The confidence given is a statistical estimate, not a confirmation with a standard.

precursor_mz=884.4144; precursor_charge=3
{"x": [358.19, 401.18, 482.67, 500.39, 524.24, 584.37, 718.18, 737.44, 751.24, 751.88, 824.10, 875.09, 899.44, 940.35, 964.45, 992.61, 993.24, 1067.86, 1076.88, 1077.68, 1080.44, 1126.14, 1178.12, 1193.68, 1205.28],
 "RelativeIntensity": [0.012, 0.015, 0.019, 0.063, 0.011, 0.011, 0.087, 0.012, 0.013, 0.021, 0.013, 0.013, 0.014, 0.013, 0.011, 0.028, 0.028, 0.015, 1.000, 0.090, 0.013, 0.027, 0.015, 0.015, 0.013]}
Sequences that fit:
- AAEEVPAGEEGAAAEAPAAEAPKEEEK	tentative
Explained peaks:
mz,ion
500.39,b5
718.18,y22(3+) or b16-18(2+)
992.61,y20(2+)
1076.88,y22(2+)
1126.14,y23(2+)

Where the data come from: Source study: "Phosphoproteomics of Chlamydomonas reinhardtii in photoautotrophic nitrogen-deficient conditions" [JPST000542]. Experimental condition: organism: Chlamydomonas reinhardtii; material: cells; genotype: wild type; medium: photoautotrophic, nitrogen-deficient, air with 5% CO2. The digesting enzyme was trypsin. Acquisition was done on LTQ Orbitrap. Fragment masses are of low resolution, good to about 0.5 m/z.